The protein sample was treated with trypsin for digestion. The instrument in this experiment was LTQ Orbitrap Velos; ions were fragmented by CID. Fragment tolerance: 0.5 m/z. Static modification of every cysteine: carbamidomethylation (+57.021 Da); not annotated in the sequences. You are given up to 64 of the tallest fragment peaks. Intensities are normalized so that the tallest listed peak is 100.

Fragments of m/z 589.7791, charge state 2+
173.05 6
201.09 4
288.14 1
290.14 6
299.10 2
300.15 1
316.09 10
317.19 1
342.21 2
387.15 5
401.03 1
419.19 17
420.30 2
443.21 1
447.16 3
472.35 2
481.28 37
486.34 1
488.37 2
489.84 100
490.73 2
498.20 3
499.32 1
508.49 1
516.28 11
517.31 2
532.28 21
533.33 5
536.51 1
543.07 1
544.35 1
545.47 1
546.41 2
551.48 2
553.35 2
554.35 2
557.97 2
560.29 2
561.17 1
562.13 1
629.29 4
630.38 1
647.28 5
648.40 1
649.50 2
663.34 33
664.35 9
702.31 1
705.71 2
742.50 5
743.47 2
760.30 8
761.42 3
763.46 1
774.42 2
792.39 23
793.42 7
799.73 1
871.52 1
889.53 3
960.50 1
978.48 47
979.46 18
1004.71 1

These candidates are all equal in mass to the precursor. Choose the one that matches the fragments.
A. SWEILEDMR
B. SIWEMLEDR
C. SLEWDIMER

B; SIWEMLEDR.

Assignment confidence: 99%
Ion assignments:
| m/z | ion |
|---|---|
| 489.84 | y7 2+ |
| 978.48 | y7 |
| 663.34 | y5 |
| 792.39 | y6 |
| 532.28 | y4 |
| 979.46 | y7 M+1 |
| 419.19 | y3 |
| 516.28 | b4 |
| 664.35 | y5 M+1 |
| 760.30 | b6 |
| 793.42 | y6 M+1 |
| 173.05 | a2 |
| 290.14 | y2 |
| 533.33 | y4 M+1 |
| 647.28 | b5 |
| 742.50 | b6-H2O |
| 387.15 | b3 |
| 201.09 | b2 |
| 629.29 | b5-H2O |
| 889.53 | b7 |
| 761.42 | b6 M+1 |
| 498.20 | b4-H2O |
| 517.31 | b4 M+1 |
| 420.30 | y3 M+1 |
| 743.47 | b6-H2O M+1 |
| 499.32 | b4-H2O M+1 |
| 630.38 | b5-H2O M+1 |
| 648.40 | b5 M+1 |